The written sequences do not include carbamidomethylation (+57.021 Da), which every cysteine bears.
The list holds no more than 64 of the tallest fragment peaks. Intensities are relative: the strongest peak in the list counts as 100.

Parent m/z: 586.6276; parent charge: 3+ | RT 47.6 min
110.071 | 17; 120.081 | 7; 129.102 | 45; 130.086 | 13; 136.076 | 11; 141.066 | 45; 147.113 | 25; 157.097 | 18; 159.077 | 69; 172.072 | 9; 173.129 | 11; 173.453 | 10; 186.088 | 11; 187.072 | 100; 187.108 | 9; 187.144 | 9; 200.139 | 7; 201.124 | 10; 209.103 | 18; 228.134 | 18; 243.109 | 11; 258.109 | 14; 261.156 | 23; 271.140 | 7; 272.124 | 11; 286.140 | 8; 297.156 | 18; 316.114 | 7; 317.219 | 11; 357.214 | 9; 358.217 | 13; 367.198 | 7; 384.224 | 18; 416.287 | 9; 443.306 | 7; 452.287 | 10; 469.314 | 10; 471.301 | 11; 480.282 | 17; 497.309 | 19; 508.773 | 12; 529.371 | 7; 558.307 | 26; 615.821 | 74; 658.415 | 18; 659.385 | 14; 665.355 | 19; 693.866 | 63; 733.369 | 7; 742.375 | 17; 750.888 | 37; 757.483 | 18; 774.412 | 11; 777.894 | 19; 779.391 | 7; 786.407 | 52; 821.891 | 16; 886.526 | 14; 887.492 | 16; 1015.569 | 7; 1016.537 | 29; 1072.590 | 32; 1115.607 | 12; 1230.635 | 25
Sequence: GEANGVDVEIDRLEGGK
Posterior probability: 99%
Modifications: none
Elemental formula: C72H120N22O29
Calculated monoisotopic mass: 1756.8592 Da
Precursor mass error: +1.0 ppm
Cleavages seen: 12 of 16
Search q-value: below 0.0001
Protein: Flagellar Assembly Protein A N-terminal region domain-containing protein (SMUL_1476, A0AA86ALC4)
Location: 403-419
Organism: Sulfurospirillum multivorans
Observed mass: 1756.861 Da
Order not shown by the fragments: G1-E2, R12-E14
Peaks accounted for:
y1	147.113
y3	261.156
y6	659.385
y7	774.412
y8	887.492
y9	1016.537
y9²⁺	508.773
y10	1115.607
y10²⁺	558.307
y11	1230.635
y11²⁺	615.821
y12²⁺	665.355
y13²⁺	693.866
y14²⁺	750.888
y15²⁺	786.407
b2	187.072
b3	258.109
y1-H2O	129.102
y1-NH3	130.086
y2-NH3	187.108
y14-NH3²⁺	742.375
y15-NH3²⁺	777.894
a2	159.077
internal GV	157.097
internal NG	172.072
internal AN	186.088
internal ANG	243.109
internal NGV	271.140
internal GVD	272.124

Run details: Organisms in this study: Sulfurospirillum multivorans and Sulfurospirillum cavolei NBRC 109482. The sample: material: cells; extract: crude extract, short SDS gel cleanup. Enzyme: trypsin. MS2 spectra: HCD, acquired on Orbitrap Fusion.